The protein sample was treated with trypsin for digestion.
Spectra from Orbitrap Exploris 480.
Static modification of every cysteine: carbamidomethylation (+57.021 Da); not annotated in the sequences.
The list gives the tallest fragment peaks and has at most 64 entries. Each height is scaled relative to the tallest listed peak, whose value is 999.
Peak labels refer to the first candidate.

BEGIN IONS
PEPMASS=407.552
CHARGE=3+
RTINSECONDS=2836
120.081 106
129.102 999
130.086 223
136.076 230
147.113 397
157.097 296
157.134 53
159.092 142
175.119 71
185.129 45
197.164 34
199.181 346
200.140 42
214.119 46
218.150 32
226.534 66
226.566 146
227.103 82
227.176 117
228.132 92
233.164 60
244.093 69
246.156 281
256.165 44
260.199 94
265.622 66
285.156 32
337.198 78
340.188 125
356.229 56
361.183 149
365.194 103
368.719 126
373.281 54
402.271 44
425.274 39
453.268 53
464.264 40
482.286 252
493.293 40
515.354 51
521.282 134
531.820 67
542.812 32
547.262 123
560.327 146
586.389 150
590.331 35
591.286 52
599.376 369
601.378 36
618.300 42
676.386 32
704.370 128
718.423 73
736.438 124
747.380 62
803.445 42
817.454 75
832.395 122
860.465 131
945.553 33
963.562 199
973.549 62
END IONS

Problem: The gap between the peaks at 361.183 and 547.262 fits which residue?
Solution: Gap of 186.079 observed, consistent with residue mass 186.079 for tryptophan (W).

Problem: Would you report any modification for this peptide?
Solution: No, none.

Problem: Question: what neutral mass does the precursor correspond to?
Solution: By the relation M = (m/z − 1.00728) × 3, M is 1219.634 Da.

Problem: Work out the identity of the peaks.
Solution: y(1) +R at 175.12, y(2) +A at 246.16, y(3) +D at 361.18, y(4) +W at 547.26, y(5) +A at 618.30, y(7) +DV at 832.40, b(7) at 860.47, y(4)-NH3++ at 265.62, a(2) at 233.16, imm. F at 120.08, imm. W at 159.09

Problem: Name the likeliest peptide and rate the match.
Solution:
1. IFKDVAWDAR - 0.99